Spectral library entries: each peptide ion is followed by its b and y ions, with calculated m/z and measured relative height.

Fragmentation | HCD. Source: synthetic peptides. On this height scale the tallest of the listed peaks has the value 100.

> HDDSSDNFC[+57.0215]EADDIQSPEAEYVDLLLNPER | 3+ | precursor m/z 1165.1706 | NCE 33
175.1190   81 = y1
368.1201   14 = b3
401.2143   100 = y3
515.2573   52 = y4
628.3413   72 = y5
657.2111   25 = b6
741.4254   49 = y6
771.2540   21 = b7
854.5094   55 = y7
918.3224   61 = b8
969.5364   73 = y8
1068.6047   47 = y9
1207.3956   36 = b10
1231.6681   51 = y10
1360.7107   34 = y11
1508.4867   41 = b13
1657.8431   66 = y14
1744.8752   23 = y15

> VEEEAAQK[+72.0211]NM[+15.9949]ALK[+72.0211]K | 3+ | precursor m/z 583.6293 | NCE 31
147.1128   100 = y1
229.1183   29 = b2
230.6601   2 = y3^2
347.2289   24 = y2
358.1609   3 = b3
460.3130   5 = y3
479.2298   13 = b8^2
487.2035   1 = b4
496.7759   5 = y7^2
531.3501   11 = y4
558.2406   11 = b5
560.8052   3 = y8^2
609.7690   3 = b10^2
629.2777   3 = b6
631.8423   1 = y10^2
678.3855   8 = y5
696.3636   7 = y11^2
757.3363   7 = b7
792.4284   12 = y6
992.5445   7 = y7
1120.6030   2 = y8
1191.6401   7 = y9
1262.6772   2 = y10

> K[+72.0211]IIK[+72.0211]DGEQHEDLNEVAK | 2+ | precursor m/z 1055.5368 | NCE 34
147.1128   18 = y1
218.1499   25 = y2
314.2074   82 = b2
317.2183   13 = y3
427.2915   25 = b3
446.2609   6 = y4
627.4076   6 = b4
673.3879   10 = y6
788.4149   7 = y7
917.4575   8 = y8
1054.5164   10 = y9
1056.5571   100 = b8
1368.6390   13 = y12
1437.6857   7 = b11
1483.6659   10 = y13

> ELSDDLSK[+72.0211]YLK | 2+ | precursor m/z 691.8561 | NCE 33
147.1128   66 = y1
243.1339   21 = b2
260.1969   24 = y2
423.2602   34 = y3
623.3763   23 = y4
710.4083   69 = y5
823.4924   31 = y6
938.5193   36 = y7
1053.5463   36 = y8
1140.5782   100 = y9

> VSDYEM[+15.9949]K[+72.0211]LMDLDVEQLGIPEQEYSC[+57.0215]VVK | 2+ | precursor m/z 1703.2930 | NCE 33
246.1812   40 = y2
594.2406   45 = b5
741.2760   52 = b6
941.3921   100 = b7
1054.4762   64 = b8
1408.6777   61 = y12

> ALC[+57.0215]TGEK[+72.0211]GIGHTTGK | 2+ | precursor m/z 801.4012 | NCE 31
147.1128   17 = y1
185.1284   53 = b2
204.1343   40 = y2
305.1819   43 = y3
406.2296   38 = y4
416.6971   4 = b7^2
485.7694   10 = y9^2
503.2282   5 = b5
543.2885   38 = y5
578.8015   6 = y11^2
600.3100   84 = y6
629.3253   21 = y12^2
713.3940   25 = y7
765.8827   1 = y14^2
770.4155   100 = y8
889.4084   6 = b8
970.5316   60 = y9
1059.5139   3 = b10
1099.5742   16 = y10
1156.5957   75 = y11
1257.6433   50 = y12
1455.6897   1 = b14
1530.7581   2 = y14

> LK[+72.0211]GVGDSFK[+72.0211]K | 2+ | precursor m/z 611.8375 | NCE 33
147.1128   18 = y1
314.2074   27 = b2
347.2289   21 = y2
371.2289   20 = b3
470.2973   2 = b4
494.2973   8 = y3
538.7848   1 = b9^2
555.2955   5 = y9^2
581.3293   19 = y4
696.3563   4 = y5
753.3777   39 = y6
852.4462   12 = y7
909.4677   100 = y8
1109.5837   10 = y9

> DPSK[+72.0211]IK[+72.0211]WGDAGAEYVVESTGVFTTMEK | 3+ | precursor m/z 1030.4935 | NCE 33
147.1128   14 = y1
213.0870   6 = b2
276.1554   20 = y2
300.1190   6 = b3
407.1959   28 = y3
407.2213   3 = b6^2
428.2177   3 = y7^2
500.2351   40 = b4
508.2436   48 = y4
528.7717   3 = b8^2
586.2852   7 = b9^2
609.2913   42 = y5
613.3192   87 = b5
621.8037   15 = b10^2
650.3144   55 = b11^2
685.8329   25 = b12^2
750.3542   16 = b13^2
756.3597   65 = y6
813.4352   100 = b6
831.8859   5 = b14^2
855.4280   25 = y7
912.4495   81 = y8
995.4756   5 = b17^2
999.5146   66 = b7
1013.4972   43 = y9
1056.5360   20 = b8
1100.5293   80 = y10
1171.5630   22 = b9
1229.5718   67 = y11
1242.6001   33 = b10
1299.6216   26 = b11
1328.6403   72 = y12
1370.6587   18 = b12
1427.7086   18 = y13
1499.7013   45 = b13
1590.7720   12 = y14
1662.7646   10 = b14

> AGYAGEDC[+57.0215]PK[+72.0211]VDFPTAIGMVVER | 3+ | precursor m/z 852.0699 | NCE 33
175.1190   46 = y1
292.1292   23 = b3
363.1663   8 = b4
403.2299   13 = y3
420.1878   9 = b5
502.2984   11 = y4
536.7946   9 = y10^2
549.2303   9 = b6
633.3389   13 = y5
690.3604   78 = y6
803.4444   37 = y7
874.4815   40 = y8
975.5292   42 = y9
1072.5819   100 = y10
1219.6504   15 = y11
1334.6772   19 = y12
1433.7457   7 = y13

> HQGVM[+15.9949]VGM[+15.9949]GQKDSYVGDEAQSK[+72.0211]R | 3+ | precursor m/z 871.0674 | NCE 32
175.1190   38 = y1
266.1248   91 = b2
323.1462   6 = b3
363.1736   10 = b7^2
422.2146   17 = b4
462.2671   20 = y3
481.7305   12 = y8^2
569.2501   26 = b5
590.3256   14 = y4
593.2788   6 = b11^2
650.7923   29 = b12^2
661.3628   11 = y5
668.3185   20 = b6
694.3083   23 = b13^2
725.3399   3 = b7
775.8400   13 = b14^2
777.8734   25 = y13^2
790.4053   66 = y6
870.4134   6 = y15^2
905.4323   28 = y7
911.3984   26 = b17^2
929.3968   3 = b9
943.9311   7 = y16^2
962.4537   100 = y8
972.4418   19 = y17^2
1021.9760   4 = y18^2
1057.4553   4 = b10
1061.5222   29 = y9
1095.4938   9 = y19^2
1173.5387   4 = y21^2
1185.5503   4 = b11
1224.5854   5 = y10
1237.5680   22 = y22^2
1311.6176   45 = y11
1426.6445   17 = y12
1554.7394   2 = y13

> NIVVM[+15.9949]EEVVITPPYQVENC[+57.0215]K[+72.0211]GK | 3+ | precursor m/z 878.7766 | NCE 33
147.1128   95 = y1
204.1343   24 = y2
228.1343   82 = b2
327.2027   46 = b3
702.3491   27 = b6
831.3917   58 = b7
930.4601   100 = b8
1029.5286   38 = b9

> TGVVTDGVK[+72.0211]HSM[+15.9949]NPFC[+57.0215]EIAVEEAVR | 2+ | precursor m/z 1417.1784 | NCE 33
175.1190   100 = y1
258.1448   64 = b3
345.2245   31 = y3
357.2133   23 = b4
630.3093   26 = b7
702.3781   43 = y6
729.3777   35 = b8
773.4152   64 = y7
886.4993   32 = y8
1015.5419   30 = y9
1066.5527   49 = b10